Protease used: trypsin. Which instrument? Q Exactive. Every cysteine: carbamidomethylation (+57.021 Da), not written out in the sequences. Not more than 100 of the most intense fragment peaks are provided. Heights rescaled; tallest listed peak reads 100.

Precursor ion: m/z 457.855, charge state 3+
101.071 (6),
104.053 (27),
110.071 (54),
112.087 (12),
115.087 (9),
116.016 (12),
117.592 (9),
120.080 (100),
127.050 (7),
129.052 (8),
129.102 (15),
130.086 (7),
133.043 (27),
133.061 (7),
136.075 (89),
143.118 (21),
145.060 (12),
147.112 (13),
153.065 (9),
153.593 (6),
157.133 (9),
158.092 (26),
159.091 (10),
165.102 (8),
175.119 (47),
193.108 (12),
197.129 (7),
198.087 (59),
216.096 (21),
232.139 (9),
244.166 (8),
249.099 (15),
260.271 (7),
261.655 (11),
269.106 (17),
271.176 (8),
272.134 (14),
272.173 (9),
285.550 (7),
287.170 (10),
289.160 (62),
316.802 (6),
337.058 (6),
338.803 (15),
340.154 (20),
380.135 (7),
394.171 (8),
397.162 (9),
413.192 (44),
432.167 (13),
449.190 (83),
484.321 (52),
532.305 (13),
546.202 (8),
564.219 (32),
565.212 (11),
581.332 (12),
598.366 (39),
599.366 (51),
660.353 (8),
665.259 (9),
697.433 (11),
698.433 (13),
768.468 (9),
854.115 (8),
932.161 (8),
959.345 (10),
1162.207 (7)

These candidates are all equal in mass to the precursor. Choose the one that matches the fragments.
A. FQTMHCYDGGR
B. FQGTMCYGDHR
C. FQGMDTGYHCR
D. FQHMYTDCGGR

Answer: D

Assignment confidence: 99%
Peaks accounted for: 120.080 imm(F); 136.075 imm(Y); 449.190 y4+; 289.160 y3+; 110.071 imm(H); 175.119 y1+; 413.192 b3+; 564.219 y5+; 104.053 imm(M); 133.043 imm(C(cam)); 158.092 y1-NH3+; 269.106 int(HM); 272.134 y3-NH3+; 432.167 y4-NH3+; 112.087 imm(R-NH3); 665.259 y6+; 232.139 y2+; 397.162 int(QHM); 546.202 y5-H2O+; 101.071 imm(Q)
Likely interfering peptide: GSAVNPVLR (2+), giving 145.060 b2+; 216.096 b3+; 484.321 y4+; 598.366 y5+; 697.433 y6+; 768.468 y7+